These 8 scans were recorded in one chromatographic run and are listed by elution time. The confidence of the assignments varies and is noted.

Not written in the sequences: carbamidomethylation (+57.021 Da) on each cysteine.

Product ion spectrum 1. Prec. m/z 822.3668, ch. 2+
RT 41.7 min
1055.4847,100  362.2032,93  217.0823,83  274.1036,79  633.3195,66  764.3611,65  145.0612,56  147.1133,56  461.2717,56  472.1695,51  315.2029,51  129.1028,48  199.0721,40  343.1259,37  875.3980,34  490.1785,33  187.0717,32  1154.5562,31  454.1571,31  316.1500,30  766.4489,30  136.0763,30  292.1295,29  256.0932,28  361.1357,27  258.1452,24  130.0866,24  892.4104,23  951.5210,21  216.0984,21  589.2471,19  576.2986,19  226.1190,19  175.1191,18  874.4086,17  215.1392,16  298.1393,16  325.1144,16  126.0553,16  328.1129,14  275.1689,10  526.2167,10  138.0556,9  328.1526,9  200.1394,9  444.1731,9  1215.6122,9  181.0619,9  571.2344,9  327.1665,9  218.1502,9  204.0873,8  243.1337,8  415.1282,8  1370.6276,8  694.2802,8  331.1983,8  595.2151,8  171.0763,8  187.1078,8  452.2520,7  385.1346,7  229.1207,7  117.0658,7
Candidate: SGESEVYQMGDVSQK - 99%
Modified residues: none
Elemental formula: C67H106N18O28S
Protein: Single-stranded DNA-binding protein, mitochondrial (SSBP1, A0ABI7YWW2)
Residues: 67-81
Species: Felis catus
Observed mass: 1642.719 Da
Order taken from the database: S1-G2, Y7-Q8
Peak annotations:
1055.48	y9
362.20	y3
217.08	internal-ES
274.10	b3
633.32	y6
764.36	y7
145.06	b2
147.11	y1
461.27	y4
472.17	b5-H2O
129.10	y1-H2O
199.07	internal-ES-H2O
343.13	b4-H2O
875.40	y8-NH3
490.18	b5
187.07	internal-GE
1154.56	y10
316.15	internal-SEV
136.08	immonium Y
292.13	internal-YQ
256.09	b3-H2O
361.14	b4
258.15	y2-NH3
130.09	y1-NH3
216.10	internal-SQ
589.25	b6
576.30	y5
874.41	y8-H2O
298.14	internal-SEV-H2O
275.17	y2
571.23	b6-H2O
1370.63	y12
187.11	internal-VS
229.12	internal-EV
117.07	a2

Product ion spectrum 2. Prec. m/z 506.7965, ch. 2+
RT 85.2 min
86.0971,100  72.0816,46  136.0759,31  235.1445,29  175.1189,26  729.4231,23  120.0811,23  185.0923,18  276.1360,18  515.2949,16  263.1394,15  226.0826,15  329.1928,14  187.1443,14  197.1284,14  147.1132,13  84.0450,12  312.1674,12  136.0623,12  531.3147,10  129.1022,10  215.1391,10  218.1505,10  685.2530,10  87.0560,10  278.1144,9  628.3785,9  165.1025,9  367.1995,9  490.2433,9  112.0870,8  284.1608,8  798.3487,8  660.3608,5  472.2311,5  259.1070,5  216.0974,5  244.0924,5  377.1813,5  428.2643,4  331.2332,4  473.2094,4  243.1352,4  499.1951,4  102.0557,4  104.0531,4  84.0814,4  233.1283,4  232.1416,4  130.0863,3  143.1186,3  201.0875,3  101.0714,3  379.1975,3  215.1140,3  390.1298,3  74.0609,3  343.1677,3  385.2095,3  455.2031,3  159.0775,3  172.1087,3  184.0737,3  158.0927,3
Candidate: [Acetyl]-AAVTLSVPGR - 99%
Modified residues: acetylation on the N-terminus
Elemental formula: C44H77N13O14
Protein: Myosin heavy chain 14 (MYH14, A0ABI8A7B1)
Residues: 2-11
Species: Felis catus
Observed mass: 1011.578 Da
Order taken from the database: A1-A2
Peak annotations:
86.10	immonium L/I
72.08	immonium V
175.12	y1
729.42	y7
185.09	b2
515.29	y5
329.19	y3
187.14	internal-TL-CO
197.13	internal-VP
312.17	y3-NH3
215.14	internal-TL
628.38	y6
367.20	b4-H2O
112.09	immonium R-NH3
284.16	b3
428.26	y4
232.14	y2
215.11	y2-NH3
74.06	immonium T
385.21	b4
158.09	y1-NH3

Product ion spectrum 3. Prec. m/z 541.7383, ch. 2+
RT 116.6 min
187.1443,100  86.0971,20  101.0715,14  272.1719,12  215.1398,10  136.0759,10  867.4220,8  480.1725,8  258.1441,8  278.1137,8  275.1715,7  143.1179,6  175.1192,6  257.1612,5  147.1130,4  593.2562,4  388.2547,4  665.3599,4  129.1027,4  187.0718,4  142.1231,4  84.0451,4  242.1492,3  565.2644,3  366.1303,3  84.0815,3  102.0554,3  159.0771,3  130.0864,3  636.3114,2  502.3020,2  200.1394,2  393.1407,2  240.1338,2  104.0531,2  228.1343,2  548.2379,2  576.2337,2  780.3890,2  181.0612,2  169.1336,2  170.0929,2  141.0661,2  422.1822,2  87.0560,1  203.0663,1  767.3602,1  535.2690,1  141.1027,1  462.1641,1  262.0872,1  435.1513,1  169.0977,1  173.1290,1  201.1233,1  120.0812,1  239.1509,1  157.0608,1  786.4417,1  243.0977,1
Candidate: GEEMTLSCR - 90%
Modified residues: only the fixed ones
Elemental formula: C41H71N13O17S2
Protein: Neural cell adhesion molecule 2 (NCAM2, A0ABI7WEP8)
Residues: 238-246
Species: Felis catus
Observed mass: 1081.462 Da
Order taken from the database: G1-E2, S7-C8
Peak annotations:
86.10	immonium L/I
175.12	y1
187.07	b2
84.05	immonium E-H2O
102.06	immonium E
159.08	a2
636.31	y5
104.05	immonium M
422.18	y3
767.36	y6
535.27	y4

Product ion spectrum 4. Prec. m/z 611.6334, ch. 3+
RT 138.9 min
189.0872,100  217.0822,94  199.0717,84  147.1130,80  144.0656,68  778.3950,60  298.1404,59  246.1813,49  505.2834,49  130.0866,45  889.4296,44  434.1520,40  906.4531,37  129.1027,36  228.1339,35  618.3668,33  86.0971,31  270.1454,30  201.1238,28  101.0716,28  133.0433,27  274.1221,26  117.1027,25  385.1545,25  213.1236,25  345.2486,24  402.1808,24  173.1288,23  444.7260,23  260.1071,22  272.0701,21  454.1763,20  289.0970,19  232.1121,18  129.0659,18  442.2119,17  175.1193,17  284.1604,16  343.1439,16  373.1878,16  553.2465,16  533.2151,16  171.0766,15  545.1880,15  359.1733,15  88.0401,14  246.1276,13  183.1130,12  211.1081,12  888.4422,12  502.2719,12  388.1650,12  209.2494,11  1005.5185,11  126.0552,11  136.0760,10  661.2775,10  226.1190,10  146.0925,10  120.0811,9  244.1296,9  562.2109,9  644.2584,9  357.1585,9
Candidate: [Acetyl]-AVAATAAAMTAAGCAGAGAAR - 55%
Observed mass: 1831.878 Da
Peak annotations:
133.04	immonium C(cam)
213.12	b2
175.12	y1
284.16	b3
502.27	y6
Probably co-isolated: DTVQCLCVVK, 2+, precursor 611.30. Ions: y1 147.11, b2 217.08, y2 246.18, y3 345.25, y4 505.28, y5 618.37, y6 778.40, y7 906.45, y8 1005.52

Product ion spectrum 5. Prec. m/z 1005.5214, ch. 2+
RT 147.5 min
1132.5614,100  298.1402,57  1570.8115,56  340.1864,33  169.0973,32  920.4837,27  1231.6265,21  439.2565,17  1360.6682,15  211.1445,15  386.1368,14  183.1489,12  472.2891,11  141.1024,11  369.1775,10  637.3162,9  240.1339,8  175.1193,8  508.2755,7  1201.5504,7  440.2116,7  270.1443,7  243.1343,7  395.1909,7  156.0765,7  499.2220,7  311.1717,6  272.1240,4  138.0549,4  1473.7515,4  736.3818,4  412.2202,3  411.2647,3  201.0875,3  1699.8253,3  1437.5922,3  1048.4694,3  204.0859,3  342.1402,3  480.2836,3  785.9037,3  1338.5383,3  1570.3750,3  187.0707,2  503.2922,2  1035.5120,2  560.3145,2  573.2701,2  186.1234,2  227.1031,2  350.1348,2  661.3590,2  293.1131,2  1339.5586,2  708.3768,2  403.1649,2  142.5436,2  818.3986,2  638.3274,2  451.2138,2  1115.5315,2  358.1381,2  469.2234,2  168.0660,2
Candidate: AAPAEPLEVPDSTATGGLASR - 98%
Modified residues: none
Elemental formula: C85H140N24O32
Protein: Triokinase/FMN cyclase (TKFC, A0ABI8AB51)
Residues: 352-372
Species: Felis catus
Observed mass: 2009.028 Da
Order taken from the database: A1-P3, S12-A14, G17-S20
Peak annotations:
1132.56	y12
298.14	internal-PAE
1570.81	y16
340.19	internal-EPL
169.10	internal-AP
920.48	y10
1231.63	y13
439.26	internal-PLEV
1360.67	y14
211.14	internal-PL
183.15	internal-PL-CO
141.10	internal-AP-CO
369.18	internal-APAE
637.32	internal-PAEPLE
240.13	b3
175.12	y1
508.28	internal-PAEPL
440.21	b5
243.13	internal-LE
395.19	internal-PAEP
311.17	b4
1473.75	y15
412.22	a5
201.09	internal-AE
1699.83	y17
785.90	y16++
503.29	y5
1035.51	y11
560.31	y6
227.10	internal-EP
661.36	y7
1115.53	y12-NH3

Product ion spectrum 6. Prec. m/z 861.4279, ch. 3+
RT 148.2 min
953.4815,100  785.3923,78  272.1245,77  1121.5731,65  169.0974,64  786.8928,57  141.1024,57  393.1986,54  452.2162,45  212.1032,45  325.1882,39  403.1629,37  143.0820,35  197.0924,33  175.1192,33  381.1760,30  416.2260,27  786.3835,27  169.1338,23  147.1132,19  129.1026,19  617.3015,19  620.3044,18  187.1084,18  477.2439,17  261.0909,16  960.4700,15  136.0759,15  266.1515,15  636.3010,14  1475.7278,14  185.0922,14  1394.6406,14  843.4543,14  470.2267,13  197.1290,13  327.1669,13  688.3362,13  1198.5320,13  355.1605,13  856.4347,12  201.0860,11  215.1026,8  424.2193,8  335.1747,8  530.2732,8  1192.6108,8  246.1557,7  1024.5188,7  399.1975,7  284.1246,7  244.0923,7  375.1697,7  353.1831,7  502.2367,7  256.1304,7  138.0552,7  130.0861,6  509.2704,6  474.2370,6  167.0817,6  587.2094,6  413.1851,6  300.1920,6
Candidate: AAEMVPNLPSPPGEAPAPAPASNPSGR - 99%
Modified residues: none
Elemental formula: C111H176N32O37S
Protein: Target of myb1 like 2 membrane trafficking protein (TOM1L2, A0ABI8AEK5)
Residues: 450-476
Species: Felis catus
Observed mass: 2581.262 Da
Order taken from the database: P6-S10, P12-E14, P24-G26
Peak annotations:
953.48	y10
785.39	y8
272.12	b3
1121.57	y12
169.10	internal-AP
786.89	y17++
141.10	internal-AP-CO
393.20	y8++
452.22	internal-PPGEA
212.10	internal-PN
325.19	internal-PNL
403.16	b4
143.08	b2
175.12	y1
381.18	internal-PPGE
416.23	y4
169.13	internal-VP-CO
617.30	y6
477.24	y10++
261.09	internal-EM
266.15	internal-PAP
1475.73	y16
185.09	internal-PS
197.13	internal-VP
327.17	internal-APAS
688.34	y7
355.16	internal-PGEA
856.43	y9
201.09	internal-AE
424.22	internal-PAPAS
530.27	y5
1192.61	y13
1024.52	y11
399.20	y4-NH3
284.12	internal-PGE
375.17	a4
502.24	b5
256.13	internal-PAS
509.27	internal-PNLPS
474.24	a5
167.08	internal-PS-H2O

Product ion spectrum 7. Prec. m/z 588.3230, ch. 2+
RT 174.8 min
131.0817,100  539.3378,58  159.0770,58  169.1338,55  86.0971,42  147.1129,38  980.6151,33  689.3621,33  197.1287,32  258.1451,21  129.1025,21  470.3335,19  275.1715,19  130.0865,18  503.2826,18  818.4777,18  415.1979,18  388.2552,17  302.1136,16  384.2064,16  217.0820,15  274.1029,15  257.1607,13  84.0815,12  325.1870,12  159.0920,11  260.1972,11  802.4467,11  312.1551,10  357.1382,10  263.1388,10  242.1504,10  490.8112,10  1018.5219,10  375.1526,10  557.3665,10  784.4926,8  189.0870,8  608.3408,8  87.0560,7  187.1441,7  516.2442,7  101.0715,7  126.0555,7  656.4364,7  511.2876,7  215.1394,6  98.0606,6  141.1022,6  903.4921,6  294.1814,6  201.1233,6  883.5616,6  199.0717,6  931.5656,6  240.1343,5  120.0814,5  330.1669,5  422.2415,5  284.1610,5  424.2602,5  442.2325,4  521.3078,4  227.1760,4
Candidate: APFLETEQLK - 65%; else SLLEVMDQLK - 5%
Observed mass: 1174.631 Da
Peak annotations, assuming the first:
86.10	immonium L/I
147.11	y1
129.10	y1-H2O
130.09	y1-NH3
388.26	y3
84.08	immonium K-NH3
260.20	y2
101.07	immonium Q
141.10	a2
120.08	immonium F
Probably co-isolated: SADTLWDIQK, 2+, precursor 588.80. Ions: b2 159.08, b3 274.10, y2 275.17, b4 375.15, y4 503.28, y5 689.36, y6 802.45, y7 903.49, y8 1018.52

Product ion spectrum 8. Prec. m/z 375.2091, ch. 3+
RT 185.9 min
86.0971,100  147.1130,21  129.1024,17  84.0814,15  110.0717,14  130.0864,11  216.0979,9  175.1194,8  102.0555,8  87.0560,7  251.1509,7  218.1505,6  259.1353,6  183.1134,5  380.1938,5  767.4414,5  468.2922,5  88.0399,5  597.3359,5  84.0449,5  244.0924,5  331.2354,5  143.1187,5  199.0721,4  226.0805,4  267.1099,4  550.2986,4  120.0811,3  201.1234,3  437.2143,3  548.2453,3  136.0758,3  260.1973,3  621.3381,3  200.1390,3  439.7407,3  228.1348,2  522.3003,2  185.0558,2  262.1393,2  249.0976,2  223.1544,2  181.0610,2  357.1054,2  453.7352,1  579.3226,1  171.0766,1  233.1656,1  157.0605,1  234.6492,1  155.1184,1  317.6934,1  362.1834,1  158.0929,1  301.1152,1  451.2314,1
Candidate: INEGLEHLAK - 99%
Modified residues: none
Elemental formula: C49H82N14O16
Protein: Gamma-soluble NSF attachment protein (NAPG, A0ABI7W8V1)
Residues: 6-15
Species: Felis catus
Observed mass: 1122.605 Da
Order taken from the database: I1-N2, G4-L5
Peak annotations:
86.10	immonium L/I
147.11	y1
129.10	y1-H2O
84.08	immonium K-NH3
110.07	immonium H
130.09	y1-NH3
216.10	internal-NE-CO
102.06	immonium E
87.06	immonium N
251.15	internal-HL
218.15	y2
380.19	internal-LEH
767.44	y7
468.29	y4
597.34	y5
84.04	immonium E-H2O
244.09	internal-NE
331.24	y3
226.08	internal-NE-H2O
267.11	internal-EH
201.12	y2-NH3
437.21	internal-GLEH
200.14	a2
439.74	y8-H2O++
228.13	b2
249.10	internal-EH-H2O
223.15	internal-HL-CO
453.74	b8++
579.32	y5-H2O
234.65	y4++
362.18	internal-LEH-H2O
301.12	internal-NEG
451.23	internal-EHLA

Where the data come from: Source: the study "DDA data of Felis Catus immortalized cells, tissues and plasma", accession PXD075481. Origin (species): Felis catus. Resource study building a PeptideAtlas of the domestic cat proteome from immortalized feline cell lines, several tissues and serum using DDA proteomics. Tissues come from a single healthy cat, acquired as technical replicate runs; the aim is identification coverage, not comparison between groups. Sample conditions: material: brain tissue; health: healthy. The digest was prepared with trypsin. Instrument used: Q Exactive HF. Fragmentation used: HCD.